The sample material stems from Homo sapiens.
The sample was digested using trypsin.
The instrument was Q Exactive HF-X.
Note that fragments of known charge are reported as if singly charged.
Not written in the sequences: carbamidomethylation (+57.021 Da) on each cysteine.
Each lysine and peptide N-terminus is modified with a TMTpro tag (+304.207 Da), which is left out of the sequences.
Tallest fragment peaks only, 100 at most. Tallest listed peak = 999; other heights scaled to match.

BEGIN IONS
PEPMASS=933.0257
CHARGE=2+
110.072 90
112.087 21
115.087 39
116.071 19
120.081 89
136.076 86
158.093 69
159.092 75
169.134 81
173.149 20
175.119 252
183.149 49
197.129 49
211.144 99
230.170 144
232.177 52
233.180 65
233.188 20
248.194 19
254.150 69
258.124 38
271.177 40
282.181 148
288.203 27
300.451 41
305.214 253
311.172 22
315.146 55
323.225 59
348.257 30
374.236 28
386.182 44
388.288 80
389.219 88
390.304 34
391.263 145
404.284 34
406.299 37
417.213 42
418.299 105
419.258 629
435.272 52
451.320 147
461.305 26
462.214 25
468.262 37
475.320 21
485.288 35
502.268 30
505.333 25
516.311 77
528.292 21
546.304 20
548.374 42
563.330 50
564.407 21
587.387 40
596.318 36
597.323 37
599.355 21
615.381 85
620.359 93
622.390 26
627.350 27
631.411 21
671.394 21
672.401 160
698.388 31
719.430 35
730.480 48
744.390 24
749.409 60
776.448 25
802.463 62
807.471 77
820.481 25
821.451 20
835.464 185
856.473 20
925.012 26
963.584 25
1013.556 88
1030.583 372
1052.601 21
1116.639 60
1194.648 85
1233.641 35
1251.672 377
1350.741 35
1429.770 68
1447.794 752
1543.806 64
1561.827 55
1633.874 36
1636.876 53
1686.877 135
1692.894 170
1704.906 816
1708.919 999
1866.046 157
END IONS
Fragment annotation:
| m/z | ion |
|---|---|
| 175.119 | y1 |
| 288.203 | y2 |
| 435.272 | y3 |
| 563.330 | y4 |
| 749.409 | y5 |
| 1030.583 | y8 |
| 597.323 | y9++ |
| 419.258 | b1 |
| 516.311 | b2 |
| 615.381 | b3 |
| 672.401 | b4 |
| 835.464 | b5 |
| 1116.639 | b8 |
| 158.093 | y1-NH3 |
| 271.177 | y2-NH3 |
| 546.304 | y4-NH3 |
| 1013.556 | y8-NH3 |
| 1233.641 | y10-NH3 |
| 1429.770 | y12-NH3 |
| 391.263 | a1 |
| 587.387 | a3 |
| 807.471 | a5 |
| 254.150 | int PVG |
| 282.181 | int PLA |
| 386.182 | int AWQ |
| 389.219 | int QFL |
| 417.213 | int PVGY |
| 462.214 | int WQF |
| 468.262 | int PLAW |
| 596.318 | int PLAWQ |
| 627.350 | int PVGYPL |
| 112.087 | immonium R-NH3 |
| 120.081 | immonium F |
| 136.076 | immonium Y |
| 159.092 | immonium W |
| 305.214 | cleaved tag |
Match: NPVGYPLAWQFLR
How sure: 0.99
Elemental formula: C84[13C]7H134N20[15N]2O20; Calculated mass: 1864.0320 Da; Share of listed intensity explained: 38%; Backbone bonds with an ion: 10 of 12; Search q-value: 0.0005; From protein: Endoplasmic reticulum aminopeptidase 1 (ERAP1, Q9NZ08); Location: 842-854; Species: Homo sapiens; Neutral mass: 1864.037 Da; Order not shown by the fragments: P6-A8